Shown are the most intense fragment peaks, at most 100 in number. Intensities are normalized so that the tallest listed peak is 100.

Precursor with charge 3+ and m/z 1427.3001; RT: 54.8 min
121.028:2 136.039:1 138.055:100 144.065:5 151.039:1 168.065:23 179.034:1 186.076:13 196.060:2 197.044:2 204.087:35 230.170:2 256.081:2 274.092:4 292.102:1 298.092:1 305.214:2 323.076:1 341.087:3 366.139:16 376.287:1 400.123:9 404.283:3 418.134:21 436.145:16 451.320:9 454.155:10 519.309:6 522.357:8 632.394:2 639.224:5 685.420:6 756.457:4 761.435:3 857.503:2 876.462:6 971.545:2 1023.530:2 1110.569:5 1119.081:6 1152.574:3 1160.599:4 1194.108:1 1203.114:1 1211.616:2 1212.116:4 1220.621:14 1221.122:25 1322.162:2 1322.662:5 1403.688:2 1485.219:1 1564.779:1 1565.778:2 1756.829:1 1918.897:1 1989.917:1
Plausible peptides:
- [TMTpro]-VDLEDFEN[Glycan:HexNAc4Hex4NeuAc2]NTAYAK[TMTpro] (very likely, 90%)
Calculated monoisotopic mass: 4278.8705 Da | Share of listed intensity explained: 74% | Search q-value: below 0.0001 | Taxon: Homo sapiens | Order not shown by the fragments: none
Fragment matches: 138.055 (oxonium HexNAc fragment); 144.065 (oxonium HexNAc fragment); 168.065 (oxonium HexNAc-2H2O); 186.076 (oxonium HexNAc-H2O); 204.087 (oxonium HexNAc); 274.092 (oxonium NeuAc-H2O); 292.102 (oxonium NeuAc); 305.214 (cleaved tag); 366.139 (oxonium HexHexNAc); 376.287 (a1); 404.283 (b1); 451.320 (y1); 519.309 (b2); 522.357 (y2); 632.394 (b3); 685.420 (y3); 756.457 (y4); 761.435 (b4); 857.503 (y5); 876.462 (b5); 971.545 (y6); 1023.530 (b6); 1119.081 (Y0^2); 1152.574 (b7); 1220.621 (Y1^2); 1221.122 (Y1^2 13C); 1322.162 (Y2^2); 1322.662 (Y2^2 13C)

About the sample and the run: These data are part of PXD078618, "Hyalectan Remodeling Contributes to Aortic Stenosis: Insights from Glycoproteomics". Source organism: Homo sapiens. Recorded for this sample: material: aortic valve leaflet; extract: guanidine HCl extract, glycopeptide enriched (HILIC-Z); multiplexed groups: control valve, noncalcified and calcified regions of diseased valve, pooled reference. The digest was prepared with trypsin. Setup: Orbitrap Ascend, HCD.